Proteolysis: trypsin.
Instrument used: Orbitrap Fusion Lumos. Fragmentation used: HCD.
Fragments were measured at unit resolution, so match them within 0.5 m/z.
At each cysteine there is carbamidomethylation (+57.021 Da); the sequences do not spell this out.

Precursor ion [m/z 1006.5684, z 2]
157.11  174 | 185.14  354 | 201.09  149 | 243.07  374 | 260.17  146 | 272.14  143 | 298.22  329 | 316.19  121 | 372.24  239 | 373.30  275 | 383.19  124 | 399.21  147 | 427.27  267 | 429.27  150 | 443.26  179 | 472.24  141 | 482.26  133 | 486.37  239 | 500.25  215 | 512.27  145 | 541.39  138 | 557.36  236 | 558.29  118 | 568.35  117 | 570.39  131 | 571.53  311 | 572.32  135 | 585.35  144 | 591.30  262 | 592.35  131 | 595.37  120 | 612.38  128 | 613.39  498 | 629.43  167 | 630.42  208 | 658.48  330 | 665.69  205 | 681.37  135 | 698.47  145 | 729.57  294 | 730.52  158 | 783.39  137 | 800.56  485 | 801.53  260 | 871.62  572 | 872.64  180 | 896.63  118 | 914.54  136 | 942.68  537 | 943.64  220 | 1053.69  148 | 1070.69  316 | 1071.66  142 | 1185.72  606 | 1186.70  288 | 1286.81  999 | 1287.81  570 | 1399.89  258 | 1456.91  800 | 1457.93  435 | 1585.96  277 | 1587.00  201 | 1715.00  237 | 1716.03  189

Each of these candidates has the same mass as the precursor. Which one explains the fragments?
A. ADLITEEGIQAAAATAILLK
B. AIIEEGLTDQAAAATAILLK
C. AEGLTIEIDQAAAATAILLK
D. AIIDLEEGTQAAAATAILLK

Answer B: AIIEEGLTDQAAAATAILLK. Ion types: b and y; matched: 12 for A, 22 for B, 14 for C and 15 for D.

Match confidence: 0.99
Ions assigned:
* 157.11 = a2
* 185.14 = b2
* 260.17 = y2
* 298.22 = b3
* 373.30 = y3
* 427.27 = b4
* 486.37 = y4
* 557.36 = y5
* 558.29 = y5 isotope
* 585.35 = a6
* 595.37 = b6-H2O
* 613.39 = b6
* 658.48 = y6
* 698.47 = a7
* 729.57 = y7
* 730.52 = y7 isotope
* 800.56 = y8
* 801.53 = y8 isotope
* 871.62 = y9
* 872.64 = y9 isotope
* 914.54 = a9 or y18++
* 942.68 = y10
* 943.64 = y10 isotope
* 1053.69 = y11-NH3
* 1070.69 = y11
* 1071.66 = y11 isotope
* 1185.72 = y12
* 1186.70 = y12 isotope
* 1286.81 = y13
* 1287.81 = y13 isotope
* 1399.89 = y14
* 1456.91 = y15
* 1457.93 = y15 isotope
* 1585.96 = y16
* 1587.00 = y16 isotope
* 1715.00 = y17
* 1716.03 = y17 isotope